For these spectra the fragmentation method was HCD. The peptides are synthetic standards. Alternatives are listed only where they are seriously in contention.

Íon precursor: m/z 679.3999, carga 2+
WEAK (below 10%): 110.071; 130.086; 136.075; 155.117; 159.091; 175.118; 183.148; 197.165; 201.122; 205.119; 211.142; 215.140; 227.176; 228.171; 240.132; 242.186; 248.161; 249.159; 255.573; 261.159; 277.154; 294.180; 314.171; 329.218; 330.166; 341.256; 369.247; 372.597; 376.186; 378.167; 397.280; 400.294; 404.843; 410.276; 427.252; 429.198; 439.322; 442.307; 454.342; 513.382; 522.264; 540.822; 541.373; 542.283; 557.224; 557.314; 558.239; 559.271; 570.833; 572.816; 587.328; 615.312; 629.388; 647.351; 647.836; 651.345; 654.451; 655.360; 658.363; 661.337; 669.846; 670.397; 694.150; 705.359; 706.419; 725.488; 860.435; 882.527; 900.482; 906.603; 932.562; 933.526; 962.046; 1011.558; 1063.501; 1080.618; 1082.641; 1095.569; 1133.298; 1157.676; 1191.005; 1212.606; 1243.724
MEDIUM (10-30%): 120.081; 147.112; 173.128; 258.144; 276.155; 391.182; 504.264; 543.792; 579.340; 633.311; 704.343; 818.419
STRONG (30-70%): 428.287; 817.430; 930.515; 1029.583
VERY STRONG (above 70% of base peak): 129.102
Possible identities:
1. SLKVLLAELDEK (confidence 99%)
Monoisotopic mass: 1356.7864 Da | Precursor mass error: -0.9 ppm | Intensity explained: 69% | Backbone bonds with an ion: 10 of 11 | Stretches of unproven order: S1-L2
Ion assignments:
ion	m/z
y1-H2O+	129.102
y1-NH3+	130.086
y1+	147.112
a2+	173.128
b2+	201.122
int LL	227.176
int KV	228.171
int LK	242.186
y2-H2O+	258.144
y2+	276.155
int LAE	314.171
b3+	329.218
int LKV	341.256
y3+	391.182
int VLLA	397.280
a4+	400.294
b4-H2O+	410.276
int LLAE	427.252
b4+	428.287
int AELD	429.198
int LKVL	454.342
y4+	504.264
b5+	541.373
y10-NH3++	570.833
y10++	579.340
y5+	633.311
b6+	654.451
prec-H2O++	670.397
y6+	704.343
b7+	725.488
y7+	817.430
y8+	930.515
y9-H2O+	1011.558
y9+	1029.583
b10+	1082.641
y10+	1157.676